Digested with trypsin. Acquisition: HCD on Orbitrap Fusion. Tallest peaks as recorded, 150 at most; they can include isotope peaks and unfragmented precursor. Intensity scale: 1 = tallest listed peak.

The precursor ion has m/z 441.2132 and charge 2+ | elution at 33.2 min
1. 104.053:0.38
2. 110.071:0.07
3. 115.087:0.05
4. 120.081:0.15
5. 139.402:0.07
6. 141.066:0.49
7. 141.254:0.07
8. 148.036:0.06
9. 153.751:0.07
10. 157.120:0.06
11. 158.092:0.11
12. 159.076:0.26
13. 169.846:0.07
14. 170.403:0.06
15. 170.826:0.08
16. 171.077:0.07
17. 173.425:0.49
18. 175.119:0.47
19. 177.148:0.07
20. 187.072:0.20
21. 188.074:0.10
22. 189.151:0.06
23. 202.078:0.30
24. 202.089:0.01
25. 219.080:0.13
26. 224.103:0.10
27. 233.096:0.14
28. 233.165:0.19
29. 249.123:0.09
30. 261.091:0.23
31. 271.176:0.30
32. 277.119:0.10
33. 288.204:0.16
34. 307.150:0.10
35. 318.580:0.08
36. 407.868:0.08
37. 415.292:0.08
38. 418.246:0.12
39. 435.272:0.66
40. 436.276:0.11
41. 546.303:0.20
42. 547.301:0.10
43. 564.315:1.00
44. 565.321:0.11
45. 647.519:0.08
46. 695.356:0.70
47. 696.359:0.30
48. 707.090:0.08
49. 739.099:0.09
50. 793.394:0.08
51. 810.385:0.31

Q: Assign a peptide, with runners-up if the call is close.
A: ADMEFIR (99%)

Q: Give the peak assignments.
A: 104.053 = M immonium, 120.081 = F immonium, 158.092 = y1-NH3, 159.076 = a2, 175.119 = y1, 187.072 = b2, 233.096 = int(ME-CO), 249.123 = int(EF-CO), 261.091 = int(ME), 271.176 = y2-NH3, 277.119 = int(EF), 288.204 = y2, 418.246 = y3-NH3, 435.272 = y3, 436.276 = y3 13C, 546.303 = y4-H2O, 564.315 = y4, 565.321 = y4 13C, 695.356 = y5, 696.359 = y5 13C, 810.385 = y6

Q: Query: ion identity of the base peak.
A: That's y4 at m/z 564.315, in other words the last 4 residues (EFIR), charge 1+.

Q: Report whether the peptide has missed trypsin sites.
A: None present.

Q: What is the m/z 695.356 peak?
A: At m/z 695.356 the ion is y5, which denotes the last 5 residues (MEFIR), charge 1+.

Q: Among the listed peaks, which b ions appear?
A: b2.